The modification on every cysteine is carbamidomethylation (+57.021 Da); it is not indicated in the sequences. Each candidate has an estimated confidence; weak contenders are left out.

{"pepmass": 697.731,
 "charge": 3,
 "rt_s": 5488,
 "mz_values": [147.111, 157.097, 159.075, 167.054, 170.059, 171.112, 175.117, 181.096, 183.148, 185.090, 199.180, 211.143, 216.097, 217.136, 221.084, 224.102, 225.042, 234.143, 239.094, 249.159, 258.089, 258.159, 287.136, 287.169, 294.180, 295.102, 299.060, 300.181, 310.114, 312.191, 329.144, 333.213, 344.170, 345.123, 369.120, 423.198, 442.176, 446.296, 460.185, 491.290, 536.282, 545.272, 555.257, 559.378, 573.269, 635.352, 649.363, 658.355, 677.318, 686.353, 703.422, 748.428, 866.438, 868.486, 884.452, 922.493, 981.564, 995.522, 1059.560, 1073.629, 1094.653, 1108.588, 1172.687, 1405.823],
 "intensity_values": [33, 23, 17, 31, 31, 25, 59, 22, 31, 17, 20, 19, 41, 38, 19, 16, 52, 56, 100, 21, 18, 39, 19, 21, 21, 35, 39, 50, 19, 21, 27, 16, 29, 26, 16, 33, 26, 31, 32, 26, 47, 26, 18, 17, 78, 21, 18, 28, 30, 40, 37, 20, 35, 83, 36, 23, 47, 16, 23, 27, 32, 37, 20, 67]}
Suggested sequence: IPSGSMIPTLLIGDHILVSK
Confidence: almost certain, 99%
Alternatives: none close
Modified residues: none
Molecular formula: C95H163N23O27S
Backbone bonds with an ion: 12 of 19
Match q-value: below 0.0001
Protein: Signal peptidase I (lepB, A0A0K2GFH6)
Protein's organism: Nitrospira moscoviensis
Residues whose order the peaks leave open: I1-P2, S3-M6, P8-T9, G13-H15
Identified fragments:
- y1 +K, 147.111
- y2 +S, 234.143
- y3 +V, 333.213
- y4 +L, 446.296
- y5 +I, 559.378
- y8 +GDH, 868.486
- y9 +I, 981.564
- y9²⁺, 491.290
- y10 +L, 1094.653
- y13 +PTL, 1405.823
- y13²⁺, 703.422
- b2 +IP, 211.143
- b6, 573.269
- b7 +I, 686.353
- b9 +PT, 884.452
- b6-H2O, 555.257
- b9-H2O, 866.438
- a2, 183.148
- a6, 545.272
- a7, 658.355
- int. IPT-H2O, 294.180
- int. GDH, 310.114
- int. IPT, 312.191
- int. PSGS, 329.144
- int. IGDH, 423.198
- int. PSGSM, 460.185

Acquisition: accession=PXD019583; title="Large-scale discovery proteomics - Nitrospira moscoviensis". The specimen is from Nitrospira moscoviensis. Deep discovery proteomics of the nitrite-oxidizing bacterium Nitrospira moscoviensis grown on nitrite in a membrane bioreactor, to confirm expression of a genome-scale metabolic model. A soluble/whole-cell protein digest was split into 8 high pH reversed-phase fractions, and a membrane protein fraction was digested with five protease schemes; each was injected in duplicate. The sample: run type: fraction series; strain: M-1; genome: NZ_CP011801.1; material: cells; medium: NOB mineral salts medium with nitrite; setting: membrane bioreactor, steady state; extract: soluble protein fraction, high pH reversed-phase fractionated; fraction: high pH fraction 8. Protease used: trypsin. Note that the instrument was Q Exactive.